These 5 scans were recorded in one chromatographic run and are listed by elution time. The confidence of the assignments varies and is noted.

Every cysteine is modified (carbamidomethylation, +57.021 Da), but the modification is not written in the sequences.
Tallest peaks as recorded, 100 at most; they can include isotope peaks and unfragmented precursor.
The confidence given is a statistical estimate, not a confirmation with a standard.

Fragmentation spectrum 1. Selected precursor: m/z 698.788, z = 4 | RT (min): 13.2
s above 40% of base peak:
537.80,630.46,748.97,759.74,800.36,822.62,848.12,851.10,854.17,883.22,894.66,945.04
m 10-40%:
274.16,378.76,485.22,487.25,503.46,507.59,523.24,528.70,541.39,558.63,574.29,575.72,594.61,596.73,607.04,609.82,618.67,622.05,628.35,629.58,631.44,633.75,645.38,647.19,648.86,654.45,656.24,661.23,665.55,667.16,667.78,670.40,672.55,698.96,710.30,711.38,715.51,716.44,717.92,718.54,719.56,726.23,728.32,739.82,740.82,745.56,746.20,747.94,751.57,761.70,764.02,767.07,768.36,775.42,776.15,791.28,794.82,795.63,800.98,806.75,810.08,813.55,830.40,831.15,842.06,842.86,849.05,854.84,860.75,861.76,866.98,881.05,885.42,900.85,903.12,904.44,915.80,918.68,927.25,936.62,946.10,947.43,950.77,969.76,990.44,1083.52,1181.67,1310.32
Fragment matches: 487.25 b4, 503.46 b10^2, 541.39 y5, 574.29 b5, 628.35 y6, 630.46 y19^3, 648.86 b13^2, 718.54 b7, 748.97 y15^2, 751.57 b23^3, 775.42 b8, 813.55 y8, 822.62 y16^2, 851.10 y17^2, 894.66 y18^2, 904.44 b9, 918.68 b18^2, 945.04 y19^2, 990.44 b20^2
Best match: GHYESGSGQ[Deamidated]TSGFGQ[Deamidated]HESGSGQSSGYSK (moderate, 70%); or GHYESGSGQ[Deamidated]TSGFGQHESGSGQ[Deamidated]SSGYSK (very low, 15%)
The doubt is over which residue is modified.
Source protein: Hornerin (HRNR, Q86YZ3)

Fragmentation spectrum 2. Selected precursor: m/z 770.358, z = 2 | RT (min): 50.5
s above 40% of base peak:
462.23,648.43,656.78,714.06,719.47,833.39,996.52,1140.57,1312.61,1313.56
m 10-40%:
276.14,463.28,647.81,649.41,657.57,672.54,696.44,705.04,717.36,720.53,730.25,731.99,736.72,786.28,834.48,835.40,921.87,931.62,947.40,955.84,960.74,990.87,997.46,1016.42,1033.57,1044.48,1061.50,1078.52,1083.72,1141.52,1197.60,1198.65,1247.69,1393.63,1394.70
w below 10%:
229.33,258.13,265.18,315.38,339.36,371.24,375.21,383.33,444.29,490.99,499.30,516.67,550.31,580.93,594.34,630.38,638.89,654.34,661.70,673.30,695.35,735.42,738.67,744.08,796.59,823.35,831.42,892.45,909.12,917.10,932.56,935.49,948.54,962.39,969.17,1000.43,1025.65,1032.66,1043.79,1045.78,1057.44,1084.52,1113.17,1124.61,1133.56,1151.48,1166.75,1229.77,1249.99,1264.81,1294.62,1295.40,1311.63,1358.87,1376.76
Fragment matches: 258.13 y2-18, 276.14 y2, 375.21 y3, 383.33 b4-17, 444.29 y4-18, 462.23 y4, 463.28 y4+i, 630.38 y5-18, 648.43 y5, 649.41 y5+i, 656.78 y12^2, 705.04 y13-18^2, 714.06 y13^2, 719.47 y6, 720.53 y6+i, 833.39 y7, 834.48 y7+i, 892.45 b9, 996.52 y8, 997.46 y8+i, 1061.50 b10-17, 1078.52 b10, 1140.57 y10, 1141.52 y10+i, 1197.60 y11, 1198.65 y11+i, 1294.62 y12-18, 1312.61 y12, 1313.56 y12+i, 1376.76 b13-17, 1393.63 b13, 1394.70 b13+i
Best match: LNN[Deamidated]GGSYNAWSVEK (moderate, 75%); or LNNGGSYN[Deamidated]AWSVEK (very low, 20%)
The doubt is over which residue is modified.
Source protein: Coagulation factor V (F5, P12259)

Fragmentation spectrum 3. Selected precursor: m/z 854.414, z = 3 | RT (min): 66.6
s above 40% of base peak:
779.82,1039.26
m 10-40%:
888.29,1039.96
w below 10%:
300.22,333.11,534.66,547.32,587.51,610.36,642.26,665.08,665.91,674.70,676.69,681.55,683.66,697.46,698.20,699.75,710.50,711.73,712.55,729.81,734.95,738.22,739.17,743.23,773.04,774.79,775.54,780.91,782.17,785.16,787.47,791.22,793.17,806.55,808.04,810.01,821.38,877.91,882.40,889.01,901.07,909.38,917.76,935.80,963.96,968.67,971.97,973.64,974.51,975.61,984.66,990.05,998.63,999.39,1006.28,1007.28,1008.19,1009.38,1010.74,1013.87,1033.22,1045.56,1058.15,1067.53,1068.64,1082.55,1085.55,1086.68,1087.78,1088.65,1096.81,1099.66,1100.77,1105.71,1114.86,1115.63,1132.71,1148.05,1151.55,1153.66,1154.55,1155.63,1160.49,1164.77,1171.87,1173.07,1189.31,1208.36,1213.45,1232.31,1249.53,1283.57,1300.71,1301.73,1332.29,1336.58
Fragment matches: 333.11 y3, 710.50 y6, 1085.55 y9, 1208.36 b22^2
Best match: GM[Oxidation]TRPLSTLISSSQ[Deamidated]SCQYTLDAK (low, 45%); or GM[Oxidation]TRPLSTLISSSQSCQYTLDAK at M+1 (very low, 5%)

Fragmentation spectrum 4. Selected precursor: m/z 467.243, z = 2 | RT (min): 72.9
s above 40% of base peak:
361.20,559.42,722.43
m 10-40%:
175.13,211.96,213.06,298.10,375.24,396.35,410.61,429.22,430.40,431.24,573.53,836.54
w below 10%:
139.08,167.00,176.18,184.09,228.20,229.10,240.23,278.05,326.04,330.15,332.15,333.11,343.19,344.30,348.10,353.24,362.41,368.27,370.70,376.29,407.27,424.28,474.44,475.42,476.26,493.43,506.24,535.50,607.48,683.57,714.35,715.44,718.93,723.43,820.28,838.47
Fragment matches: 175.13 y1, 184.09 a2, 211.96 b2, 343.19 y3-18, 361.20 y3, 375.24 b3, 376.29 b3+i, 559.42 y5, 722.43 y6, 723.43 y6+i, 836.54 y7
Best match: PNYVVADR (very high, 99%)
Mods: none; Calculated mass: 932.4716 Da; Bond coverage: 5 of 7; Source protein: Plasminogen (PLG, P00747)

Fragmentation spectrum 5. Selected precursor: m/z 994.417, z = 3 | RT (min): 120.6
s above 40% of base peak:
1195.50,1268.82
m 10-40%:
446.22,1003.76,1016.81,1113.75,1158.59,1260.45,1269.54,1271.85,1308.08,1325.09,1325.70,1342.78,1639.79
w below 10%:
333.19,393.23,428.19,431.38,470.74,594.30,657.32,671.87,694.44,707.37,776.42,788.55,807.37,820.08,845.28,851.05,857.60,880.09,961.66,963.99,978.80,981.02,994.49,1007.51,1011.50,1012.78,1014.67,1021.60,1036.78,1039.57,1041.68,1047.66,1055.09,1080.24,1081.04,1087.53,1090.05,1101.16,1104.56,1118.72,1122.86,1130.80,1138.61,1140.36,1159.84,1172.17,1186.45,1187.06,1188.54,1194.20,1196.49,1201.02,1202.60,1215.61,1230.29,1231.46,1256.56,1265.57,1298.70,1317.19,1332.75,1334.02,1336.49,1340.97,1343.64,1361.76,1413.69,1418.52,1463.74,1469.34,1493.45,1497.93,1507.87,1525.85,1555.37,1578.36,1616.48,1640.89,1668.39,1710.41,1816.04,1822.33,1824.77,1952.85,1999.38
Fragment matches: 333.19 y3, 446.22 y4, 981.02 b17^2, 1011.50 b9, 1016.81 b18^2, 1021.60 y9, 1138.61 b20^2, 1158.59 b10, 1186.45 b21-18^2, 1268.82 b22^2, 1271.85 b11, 1325.09 b23^2, 1342.78 b12, 1343.64 b12+i, 1525.85 y13, 1639.79 y14, 1640.89 y14+i
Best match: DTTCSSCQAFLANLDEFAEDIFLN[Ammonia-loss]GC (low, 40%)

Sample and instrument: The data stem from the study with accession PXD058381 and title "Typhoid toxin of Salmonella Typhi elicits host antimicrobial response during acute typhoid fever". The sample analysed here came from Homo sapiens. The sample: material: blood plasma, immunodepleted of 14 abundant proteins. The sample was digested using trypsin. Instrument: LTQ Orbitrap Elite; fragmentation: CID. Fragments were measured at unit resolution, so match them within 0.5 m/z.